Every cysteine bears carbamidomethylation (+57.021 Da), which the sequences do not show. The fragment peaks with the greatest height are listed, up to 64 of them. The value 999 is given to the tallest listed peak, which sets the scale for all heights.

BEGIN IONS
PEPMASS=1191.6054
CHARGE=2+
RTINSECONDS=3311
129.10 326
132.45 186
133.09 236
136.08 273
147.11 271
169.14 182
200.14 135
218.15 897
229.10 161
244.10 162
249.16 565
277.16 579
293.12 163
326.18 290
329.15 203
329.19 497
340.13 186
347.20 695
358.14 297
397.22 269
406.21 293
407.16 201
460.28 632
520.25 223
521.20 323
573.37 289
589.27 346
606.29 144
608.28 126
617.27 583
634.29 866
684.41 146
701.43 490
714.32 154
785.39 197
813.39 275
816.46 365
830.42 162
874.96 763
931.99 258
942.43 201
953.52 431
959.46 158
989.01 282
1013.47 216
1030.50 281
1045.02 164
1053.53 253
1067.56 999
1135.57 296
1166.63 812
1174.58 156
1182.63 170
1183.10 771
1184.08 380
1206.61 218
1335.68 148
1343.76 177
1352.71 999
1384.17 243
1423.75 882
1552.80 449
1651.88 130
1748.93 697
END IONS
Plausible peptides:
1. IYENNPVEAWVNHDQLLEAK (confidence 99%)
Calculated mass: 2381.1652 Da
Mass error: +13.0 ppm
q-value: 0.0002
Precursor neutral mass: 2381.196 Da
Order not shown by the fragments: I1-Y2
Fragment assignments: y1-H2O at 129.10, Y immonium at 136.08, y1 at 147.11, y2-H2O at 200.14, y2 at 218.15, internal NN at 229.10, internal EN at 244.10, a2 at 249.16, b2 at 277.16, internal YE at 293.12, internal PVE at 326.18, y3-H2O at 329.19, internal ENN-H2O at 340.13, y3 at 347.20, internal ENN at 358.14, internal PVEA at 397.22, b3 at 406.21, internal YEN at 407.16, y4 at 460.28, b4 at 520.25, y5 at 573.37, a5 at 606.29, b5-NH3 at 617.27, b5 at 634.29, y6-NH3 at 684.41, y6 at 701.43, b6-NH3 at 714.32, b7-NH3 at 813.39, y7 at 816.46, b7 at 830.42, y15++ at 874.96, y16++ at 931.99, b8-NH3 at 942.43, y8 at 953.52, b8 at 959.46, y17++ at 989.01, b9-NH3 at 1013.47, b9 at 1030.50, y18-NH3++ at 1045.02, y18++ at 1053.53, y9 at 1067.56, y10 at 1166.63, prec-NH3++ at 1183.10, y11-NH3 at 1335.68, y11 at 1352.71, y12 at 1423.75, y13 at 1552.80, y14 at 1651.88, y15 at 1748.93

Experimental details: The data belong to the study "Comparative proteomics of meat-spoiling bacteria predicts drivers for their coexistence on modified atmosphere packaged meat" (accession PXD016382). Conditions of this sample: material: bacterial cells; medium: meat simulation medium; time: exponential growth phase. Cleaved with trypsin. The instrument in this experiment was Q Exactive HF-X; ions were fragmented by HCD.